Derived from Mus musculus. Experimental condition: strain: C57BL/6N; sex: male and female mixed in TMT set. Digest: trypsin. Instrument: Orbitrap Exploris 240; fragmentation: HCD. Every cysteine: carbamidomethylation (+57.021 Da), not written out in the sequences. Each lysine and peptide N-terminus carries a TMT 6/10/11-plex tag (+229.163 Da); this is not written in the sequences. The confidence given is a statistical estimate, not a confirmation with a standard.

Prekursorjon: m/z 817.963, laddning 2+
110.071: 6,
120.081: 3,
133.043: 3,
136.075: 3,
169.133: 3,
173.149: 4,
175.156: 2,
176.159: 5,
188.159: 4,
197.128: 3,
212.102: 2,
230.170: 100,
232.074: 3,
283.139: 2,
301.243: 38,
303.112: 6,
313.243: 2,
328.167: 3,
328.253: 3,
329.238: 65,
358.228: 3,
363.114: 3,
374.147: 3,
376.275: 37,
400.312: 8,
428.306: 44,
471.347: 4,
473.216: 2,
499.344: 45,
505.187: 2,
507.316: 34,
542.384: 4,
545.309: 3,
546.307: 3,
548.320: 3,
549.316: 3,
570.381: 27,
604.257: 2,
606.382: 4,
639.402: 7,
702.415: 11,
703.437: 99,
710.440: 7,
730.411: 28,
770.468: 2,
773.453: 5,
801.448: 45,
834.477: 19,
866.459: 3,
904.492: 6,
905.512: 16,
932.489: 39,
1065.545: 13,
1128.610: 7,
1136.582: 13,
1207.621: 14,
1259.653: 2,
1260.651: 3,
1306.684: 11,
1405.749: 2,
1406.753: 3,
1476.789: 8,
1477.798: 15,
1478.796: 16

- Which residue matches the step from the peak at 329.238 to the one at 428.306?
  gap=99.068; residue=valine (V); residue mass=99.068

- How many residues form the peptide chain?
  Number of residues: 11.

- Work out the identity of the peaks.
  - 376.275: y1
- 507.316: y2
- 606.382: y3
- 703.437: y4
- 834.477: y5
- 905.512: y6
- 1065.545: y7
- 1136.582: y8
- 1207.621: y9
- 1306.684: y10
- 329.238: b1
- 428.306: b2
- 499.344: b3
- 570.381: b4
- 730.411: b5
- 801.448: b6
- 932.489: b7
- 1128.610: b9
- 1259.653: b10
- 301.243: a1
- 400.312: a2
- 471.347: a3
- 542.384: a4
- 702.415: a5
- 773.453: a6
- 904.492: a7
- 169.133: internal PV-CO
- 197.128: internal PV
- 232.074: internal AC
- 303.112: internal AAC
- 328.167: internal MPV
- 363.114: internal CAM
- 374.147: internal AACA
- 133.043: imm C(cam)
- 230.170: cleaved tag
- 1260.651: b10 iso1

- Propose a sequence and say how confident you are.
  VVAACAMPVMK (99%)

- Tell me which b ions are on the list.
  b1, b2, b3, b4, b5, b6, b7, b9 and b10.

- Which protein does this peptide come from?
  NADH-ubiquinone oxidoreductase 75 kDa subunit, mitochondrial (Ndufs1, Q91VD9), residues 88 to 98.

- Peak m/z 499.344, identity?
  For m/z 499.344, the assignment is b3: the first 3 residues (VVA), charge 1+.

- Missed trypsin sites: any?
  Zero missed sites.